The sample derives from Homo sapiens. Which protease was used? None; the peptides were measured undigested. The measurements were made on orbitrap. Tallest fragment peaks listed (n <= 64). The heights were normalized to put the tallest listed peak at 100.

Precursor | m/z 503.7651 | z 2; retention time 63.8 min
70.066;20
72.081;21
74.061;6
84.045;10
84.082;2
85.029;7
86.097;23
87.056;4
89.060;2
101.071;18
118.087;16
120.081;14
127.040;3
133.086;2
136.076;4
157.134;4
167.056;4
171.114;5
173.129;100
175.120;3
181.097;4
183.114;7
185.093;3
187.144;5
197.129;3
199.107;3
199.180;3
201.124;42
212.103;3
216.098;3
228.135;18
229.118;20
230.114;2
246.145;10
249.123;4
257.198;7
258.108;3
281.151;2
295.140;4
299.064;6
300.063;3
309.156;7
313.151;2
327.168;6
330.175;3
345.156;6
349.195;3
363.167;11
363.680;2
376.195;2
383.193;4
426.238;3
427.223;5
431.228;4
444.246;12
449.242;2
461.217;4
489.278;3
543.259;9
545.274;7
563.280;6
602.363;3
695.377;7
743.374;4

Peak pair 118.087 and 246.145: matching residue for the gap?
Delta = 128.058; match: glutamine (Q) (residue mass 128.059).

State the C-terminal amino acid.
Valine, i.e. V.

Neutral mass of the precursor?
1005.516 Da, the result of (m/z minus 1.00728) times 2.

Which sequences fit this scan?
TVFTNPTQV
Chance of being right: 0.99

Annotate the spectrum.
70.066 = imm. P; 72.081 = imm. V; 74.061 = a1; 84.045 = imm. Q-NH3; 87.056 = imm. N; 101.071 = imm. Q; 118.087 = y1; 120.081 = imm. F; 171.114 = internal PT-CO; 173.129 = a2; 181.097 = internal PT-H2O; 183.114 = b2-H2O; 199.107 = internal PT; 201.124 = b2; 212.103 = internal NP; 216.098 = internal TN; 228.135 = y2-H2O; 229.118 = y2-NH3; 230.114 = internal TQ; 246.145 = y2; 249.123 = internal FT; 295.140 = internal TNP-H2O; 309.156 = internal PTQ-H2O; 313.151 = internal TNP; 327.168 = internal PTQ; 345.156 = internal FTN-H2O; 363.167 = internal FTN; 426.238 = y4-H2O; 427.223 = y4-NH3; 431.228 = b4-H2O; 444.246 = y4; 449.242 = b4; 545.274 = b5-H2O; 563.280 = b5; 743.374 = b7-H2O